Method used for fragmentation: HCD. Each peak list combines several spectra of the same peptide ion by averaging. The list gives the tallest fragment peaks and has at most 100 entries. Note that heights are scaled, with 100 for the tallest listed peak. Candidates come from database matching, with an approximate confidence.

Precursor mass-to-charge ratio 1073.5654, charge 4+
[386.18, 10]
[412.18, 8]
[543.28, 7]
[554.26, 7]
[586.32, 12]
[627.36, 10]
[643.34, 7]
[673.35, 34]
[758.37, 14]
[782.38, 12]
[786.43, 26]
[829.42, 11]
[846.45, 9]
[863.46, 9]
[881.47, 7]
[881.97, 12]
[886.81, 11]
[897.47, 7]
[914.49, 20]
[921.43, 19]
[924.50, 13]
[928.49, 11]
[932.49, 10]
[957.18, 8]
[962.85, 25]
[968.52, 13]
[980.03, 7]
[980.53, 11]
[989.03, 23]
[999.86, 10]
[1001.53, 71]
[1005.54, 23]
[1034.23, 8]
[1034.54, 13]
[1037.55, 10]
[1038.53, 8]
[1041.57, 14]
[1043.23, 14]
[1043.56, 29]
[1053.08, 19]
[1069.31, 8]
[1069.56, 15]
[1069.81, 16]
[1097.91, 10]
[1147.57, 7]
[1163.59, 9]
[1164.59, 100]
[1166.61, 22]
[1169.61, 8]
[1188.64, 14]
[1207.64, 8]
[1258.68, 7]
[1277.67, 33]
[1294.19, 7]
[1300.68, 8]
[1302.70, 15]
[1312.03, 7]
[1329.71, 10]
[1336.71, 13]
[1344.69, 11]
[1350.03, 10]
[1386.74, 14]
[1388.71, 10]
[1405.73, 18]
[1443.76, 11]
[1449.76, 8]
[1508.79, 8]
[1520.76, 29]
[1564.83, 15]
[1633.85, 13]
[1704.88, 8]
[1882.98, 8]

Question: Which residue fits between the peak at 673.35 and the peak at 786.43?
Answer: A gap of 113.08 fits leucine or isoleucine (L/I), residue mass 113.08.

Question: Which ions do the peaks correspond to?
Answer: 386.18 b3; 412.18 int PEGQ; 554.26 int PEGQAA; 586.32 y5; 627.36 b5; 643.34 b11-17^2+; 673.35 y6; 786.43 y7; 829.42 b7; 846.45 b14^2+; 881.97 b15^2+; 886.81 b24^3+; 897.47 y8-17; 914.49 y8; 924.50 b25^3+; 928.49 b8; 932.49 b16^2+; 962.85 b26^3+; 980.03 b17-18^2+; 980.53 b17-17^2+; 989.03 b17^2+; 1001.53 y9; 1005.54 b27^3+; 1041.57 b9; 1043.23 b28^3+; 1043.56 b28^3+ iso1; 1053.08 b18^2+; 1069.31 precursor-17^4+; 1069.56 precursor-17^4+ iso1; 1069.81 precursor-17^4+ iso2; 1147.57 y10-17; 1164.59 y10; 1188.64 b10; 1258.68 b22^2+; 1277.67 y11; 1294.19 b23^2+; 1300.68 y24^2+; 1302.70 b11; 1329.71 b24^2+; 1350.03 b36^3+; 1388.71 y12-17; 1405.73 y12; 1443.76 b26^2+; 1449.76 b12; 1520.76 y13; 1633.85 y14; 1704.88 y15

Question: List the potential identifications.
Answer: HFTLKSDVLFNFNKATLKPEGQAALDQLYSQLSNLDPK, 99%